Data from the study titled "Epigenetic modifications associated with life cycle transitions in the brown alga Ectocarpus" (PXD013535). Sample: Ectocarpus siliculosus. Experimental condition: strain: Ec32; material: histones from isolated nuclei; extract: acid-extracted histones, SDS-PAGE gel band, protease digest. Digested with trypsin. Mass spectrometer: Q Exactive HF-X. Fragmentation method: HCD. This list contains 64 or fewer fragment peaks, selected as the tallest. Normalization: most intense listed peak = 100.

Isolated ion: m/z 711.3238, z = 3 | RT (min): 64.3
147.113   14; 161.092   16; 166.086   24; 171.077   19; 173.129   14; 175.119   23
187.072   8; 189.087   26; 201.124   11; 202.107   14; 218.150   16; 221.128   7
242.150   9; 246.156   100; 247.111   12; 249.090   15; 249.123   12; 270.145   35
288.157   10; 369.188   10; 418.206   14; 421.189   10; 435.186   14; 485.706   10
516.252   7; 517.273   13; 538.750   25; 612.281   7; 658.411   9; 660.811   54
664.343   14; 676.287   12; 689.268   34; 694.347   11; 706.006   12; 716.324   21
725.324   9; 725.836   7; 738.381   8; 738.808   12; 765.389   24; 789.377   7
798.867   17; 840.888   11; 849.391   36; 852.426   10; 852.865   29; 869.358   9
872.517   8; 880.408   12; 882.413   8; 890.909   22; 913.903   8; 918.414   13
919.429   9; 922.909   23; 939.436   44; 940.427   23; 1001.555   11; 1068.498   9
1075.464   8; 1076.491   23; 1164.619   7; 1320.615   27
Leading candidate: STVM(+15.99)TFEPFHC(+71.04)TFVGDAR
Confidence: 0.90
Formula: C94H138N24O29S2 | Monoisotopic mass: 2130.9503 Da | Precursor error: -0.3 ppm | Matched intensity: 62% | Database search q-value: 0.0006 | Protein: ADP ribosyltransferase domain-containing protein (Esi_0125_0013, D7FIZ4) | Residues: 306-323 | Protein's organism: Ectocarpus siliculosus | Neutral mass: 2130.950 Da
Identified fragments:
a2	161.092
b2-H2O	171.077
int TV-CO	173.129
y1	175.119
int DA	187.072
b2	189.087
int TV	201.124
int TF-CO	221.128
y2	246.156
int VM(+15.99)	247.111
int M(+15.99)T	249.090
int TF	249.123
b3-H2O	270.145
b3	288.157
y4	418.206
y5	517.273
y9++	538.750
y10++	612.281
y11++	660.811
y6	664.343
y12-H2O++	716.324
y7	765.389
y13++	798.867
y14++	849.391
y15-CH4SO++	890.909
y15-H2O++	913.903
y15++	922.909
y8	939.436
y9	1076.491
y11	1320.615